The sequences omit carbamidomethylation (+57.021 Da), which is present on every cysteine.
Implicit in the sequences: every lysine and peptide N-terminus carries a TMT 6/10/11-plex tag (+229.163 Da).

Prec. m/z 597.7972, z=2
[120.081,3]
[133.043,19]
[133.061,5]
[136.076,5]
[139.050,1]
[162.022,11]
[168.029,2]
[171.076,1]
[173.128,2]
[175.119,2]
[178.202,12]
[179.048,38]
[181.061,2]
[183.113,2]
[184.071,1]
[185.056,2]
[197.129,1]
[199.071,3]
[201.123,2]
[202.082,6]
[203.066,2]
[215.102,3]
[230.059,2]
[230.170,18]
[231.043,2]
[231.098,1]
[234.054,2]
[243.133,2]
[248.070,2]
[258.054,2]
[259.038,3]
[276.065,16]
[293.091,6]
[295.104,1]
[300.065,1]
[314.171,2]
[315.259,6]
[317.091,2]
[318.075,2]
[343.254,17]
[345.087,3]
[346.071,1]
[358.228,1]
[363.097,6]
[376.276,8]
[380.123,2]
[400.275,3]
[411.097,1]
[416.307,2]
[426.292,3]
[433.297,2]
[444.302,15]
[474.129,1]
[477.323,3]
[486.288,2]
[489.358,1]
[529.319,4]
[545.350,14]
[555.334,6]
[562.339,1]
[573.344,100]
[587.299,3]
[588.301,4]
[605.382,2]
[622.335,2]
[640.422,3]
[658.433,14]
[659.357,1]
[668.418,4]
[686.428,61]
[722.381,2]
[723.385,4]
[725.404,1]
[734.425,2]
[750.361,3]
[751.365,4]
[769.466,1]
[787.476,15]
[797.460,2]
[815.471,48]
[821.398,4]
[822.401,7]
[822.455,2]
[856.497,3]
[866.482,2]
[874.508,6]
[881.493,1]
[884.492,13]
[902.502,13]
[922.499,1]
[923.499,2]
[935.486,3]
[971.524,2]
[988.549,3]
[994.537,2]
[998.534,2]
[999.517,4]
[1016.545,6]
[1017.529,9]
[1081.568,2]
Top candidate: LTELESNC (confidence 99%)
Mods: only the fixed ones; Monoisotopic mass: 1193.5801 Da; Error: -0.2 ppm; Matched intensity: 72%; Cleavages seen: 7 of 7; From protein: Sodium- and chloride-dependent GABA transporter 2 (Slc6a13, P31649); Protein positions: 595-602; Neutral mass: 1193.580 Da; Order not shown by the fragments: none
Peak assignments:
m/z 573.344: b3
m/z 686.428: b4
m/z 815.471: b5
m/z 179.048: y1
m/z 133.043: imm(C(cam))
m/z 230.170: whole tag
m/z 343.254: b1
m/z 276.065: y2-NH3
m/z 787.476: a5
m/z 444.302: b2
m/z 545.350: a3
m/z 658.433: a4
m/z 902.502: b6
m/z 884.492: b6-H2O
m/z 315.259: a1
m/z 363.097: y3-NH3
m/z 555.334: b3-H2O
m/z 874.508: a6
m/z 293.091: y2
m/z 202.082: int SN
m/z 1016.545: b7
m/z 999.517: b7-NH3
m/z 668.418: b4-H2O
m/z 988.549: a7
m/z 426.292: b2-H2O
m/z 797.460: b5-H2O
m/z 380.123: y3
m/z 998.534: b7-H2O
m/z 416.307: a2
m/z 243.133: int EL
m/z 184.071: int SN-H2O
m/z 231.098: int TE

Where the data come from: Sample origin: Mus musculus. The sample: run type: fraction series; material: liver; genotype: Hlcs floxed; time: 24 h fasted; tmt mix: eGFP-injected control and iCre-injected Hlcs liver knockout; fraction: 21. For digestion, trypsin was used. Note that the data were acquired on Orbitrap Fusion Lumos with HCD fragmentation.